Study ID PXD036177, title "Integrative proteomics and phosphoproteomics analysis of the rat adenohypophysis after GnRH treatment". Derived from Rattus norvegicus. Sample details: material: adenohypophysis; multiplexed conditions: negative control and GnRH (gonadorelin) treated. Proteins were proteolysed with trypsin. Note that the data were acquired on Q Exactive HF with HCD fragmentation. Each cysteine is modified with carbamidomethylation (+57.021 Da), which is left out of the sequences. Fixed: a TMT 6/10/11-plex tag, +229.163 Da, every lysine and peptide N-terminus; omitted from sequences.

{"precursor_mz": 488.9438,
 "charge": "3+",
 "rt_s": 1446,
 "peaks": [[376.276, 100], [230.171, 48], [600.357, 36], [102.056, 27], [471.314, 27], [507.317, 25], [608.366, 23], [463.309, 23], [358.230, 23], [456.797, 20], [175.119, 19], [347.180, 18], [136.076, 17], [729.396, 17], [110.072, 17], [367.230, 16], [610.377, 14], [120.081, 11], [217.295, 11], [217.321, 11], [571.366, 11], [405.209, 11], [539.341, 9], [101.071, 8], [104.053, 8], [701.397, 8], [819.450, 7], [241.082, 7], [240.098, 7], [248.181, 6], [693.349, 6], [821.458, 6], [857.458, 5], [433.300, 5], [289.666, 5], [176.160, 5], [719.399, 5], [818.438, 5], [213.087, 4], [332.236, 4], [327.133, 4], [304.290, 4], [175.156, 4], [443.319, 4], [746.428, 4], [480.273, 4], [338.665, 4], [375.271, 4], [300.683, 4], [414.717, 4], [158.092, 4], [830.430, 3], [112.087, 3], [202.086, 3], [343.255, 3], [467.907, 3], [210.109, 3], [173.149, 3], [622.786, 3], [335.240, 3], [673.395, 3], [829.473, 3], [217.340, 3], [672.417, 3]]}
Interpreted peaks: 376.276 y1, 507.317 y2, 608.366 y3, 358.230 b1, 471.314 b2, 600.357 b3, 729.396 b4, 857.458 b5, 719.399 y4-NH3, 443.319 a2, 101.071 imm. Q, 102.056 imm. E, 104.053 imm. M, 230.171 intact tag
Proposed peptides:
  QIEEQTMK: 99%
Formula: C57[13C]8H111N13[15N]2O20S | Calculated mass: 1463.8060 Da | Precursor error: +2.5 ppm | Bonds covered: 7 of 7 | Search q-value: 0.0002 | Order taken from the database: none